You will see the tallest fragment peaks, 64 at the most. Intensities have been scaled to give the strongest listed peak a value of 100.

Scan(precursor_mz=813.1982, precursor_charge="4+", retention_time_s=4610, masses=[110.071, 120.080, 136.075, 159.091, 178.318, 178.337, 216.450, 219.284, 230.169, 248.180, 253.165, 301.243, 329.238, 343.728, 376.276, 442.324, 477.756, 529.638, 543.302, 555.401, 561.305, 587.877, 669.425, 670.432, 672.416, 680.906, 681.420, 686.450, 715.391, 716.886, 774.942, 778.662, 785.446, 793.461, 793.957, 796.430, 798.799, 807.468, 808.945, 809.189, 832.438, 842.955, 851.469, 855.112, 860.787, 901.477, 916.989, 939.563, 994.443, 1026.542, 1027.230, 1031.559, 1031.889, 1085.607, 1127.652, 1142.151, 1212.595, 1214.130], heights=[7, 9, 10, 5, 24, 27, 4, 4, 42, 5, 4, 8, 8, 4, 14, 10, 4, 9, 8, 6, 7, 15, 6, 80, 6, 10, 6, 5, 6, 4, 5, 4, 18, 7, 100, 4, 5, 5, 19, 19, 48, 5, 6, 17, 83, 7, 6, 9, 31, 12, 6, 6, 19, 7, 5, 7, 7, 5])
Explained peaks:
376.276	y1
686.450	y4
343.728	y4++
587.877	y6++
680.906	y8++
793.957	y10++
529.638	y10+++
851.469	y11++
916.989	y12++
860.787	y17+++
329.238	b1
442.324	b2
555.401	b3
670.432	b4
832.438	b11++
669.425	y4-NH3
785.446	y10-NH3++
842.955	y11-NH3++
301.243	a1
808.945	prec-NH3++++
136.075	Imm-Y
159.091	Imm-W
230.169	cleaved tag
809.189	prec-NH3++++ M+1
Top hit: (+229.16)-VLIDIREYWMDPEGEMK(+229.16)PGRK(+229.16)
P(correct): 0.99
Alternative assignments: -
Modified residues: a TMT 6/10/11-plex tag on the N-terminus, a TMT 6/10/11-plex tag on K17 and a TMT 6/10/11-plex tag on K21
Molecular formula: C138[13C]12H240N33[15N]3O39S2
Precursor mass error: -0.7 ppm
Backbone bonds with an ion: 11 of 20
Protein's organism: Homo sapiens
Order not shown by the fragments: I5-W9, P12-E13, G14-E15, M16-K17, P18-R20

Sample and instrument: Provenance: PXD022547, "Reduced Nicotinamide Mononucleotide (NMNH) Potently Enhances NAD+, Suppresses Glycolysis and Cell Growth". The biological material was derived from Homo sapiens. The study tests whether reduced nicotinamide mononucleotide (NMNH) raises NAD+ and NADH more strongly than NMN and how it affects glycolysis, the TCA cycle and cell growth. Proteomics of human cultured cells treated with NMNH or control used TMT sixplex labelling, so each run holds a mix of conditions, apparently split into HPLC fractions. Experimental condition: material: cultured cells. Protease used: trypsin. MS2 spectra: HCD, acquired on Orbitrap Fusion Lumos.